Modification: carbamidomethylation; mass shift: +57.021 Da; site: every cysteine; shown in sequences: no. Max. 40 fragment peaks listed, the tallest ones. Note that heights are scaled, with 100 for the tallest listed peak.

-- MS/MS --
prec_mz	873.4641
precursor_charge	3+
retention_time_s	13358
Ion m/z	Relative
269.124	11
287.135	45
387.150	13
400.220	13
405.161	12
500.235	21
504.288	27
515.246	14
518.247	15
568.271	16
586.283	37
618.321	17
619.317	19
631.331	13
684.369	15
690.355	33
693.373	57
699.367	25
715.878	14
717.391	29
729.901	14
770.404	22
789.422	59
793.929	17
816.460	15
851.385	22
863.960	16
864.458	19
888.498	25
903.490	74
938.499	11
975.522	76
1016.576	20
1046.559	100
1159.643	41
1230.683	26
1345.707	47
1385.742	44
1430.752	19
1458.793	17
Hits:
* STDTIIFSASPIPGNTISVVNTIDR (prob. 0.90)
PTMs: none
Formula: C114H188N30O40
Calculated monoisotopic mass: 2617.3599 Da
Matched intensity: 33%
Precursor neutral mass: 2617.370 Da
Ion assignments: 618.321 = y5; 717.391 = y6; 816.460 = y7; 903.490 = y8; 1016.576 = y9; 1385.742 = y13; 693.373 = y13^2+; 405.161 = b4; 518.247 = b5; 631.331 = b6; 400.220 = y7-17^2+; 684.369 = y13-18^2+; 387.150 = b4-18; 500.235 = b5-18; 269.124 = int(PGN)

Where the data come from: Protease used: trypsin. Instrument used: Q Exactive. Fragmentation used: HCD.